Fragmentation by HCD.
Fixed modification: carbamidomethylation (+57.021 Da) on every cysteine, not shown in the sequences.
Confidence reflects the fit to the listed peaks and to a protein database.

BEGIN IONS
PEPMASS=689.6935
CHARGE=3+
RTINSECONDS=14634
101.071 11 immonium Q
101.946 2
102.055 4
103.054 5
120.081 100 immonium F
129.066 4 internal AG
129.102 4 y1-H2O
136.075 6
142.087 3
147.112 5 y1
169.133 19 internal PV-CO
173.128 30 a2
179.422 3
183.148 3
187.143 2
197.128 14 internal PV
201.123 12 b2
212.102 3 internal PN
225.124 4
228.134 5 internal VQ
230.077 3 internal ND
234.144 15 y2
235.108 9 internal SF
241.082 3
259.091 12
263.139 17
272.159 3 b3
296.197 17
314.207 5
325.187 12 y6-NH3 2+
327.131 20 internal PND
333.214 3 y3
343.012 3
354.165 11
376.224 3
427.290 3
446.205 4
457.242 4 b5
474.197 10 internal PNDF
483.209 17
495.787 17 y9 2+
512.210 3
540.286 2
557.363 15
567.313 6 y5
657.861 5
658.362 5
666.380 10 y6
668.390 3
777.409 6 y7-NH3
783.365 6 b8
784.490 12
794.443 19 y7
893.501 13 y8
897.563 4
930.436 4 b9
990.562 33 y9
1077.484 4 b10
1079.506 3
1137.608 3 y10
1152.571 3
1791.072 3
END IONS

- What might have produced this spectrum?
  SIAGQPNDFFPVQVSFVSK
Confidence in the match: firm

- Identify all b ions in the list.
  b2, b3, b5, b8, b9 and b10.

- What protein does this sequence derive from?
  Coatomer subunit delta (ARCN1, P48444), residues 457 to 475.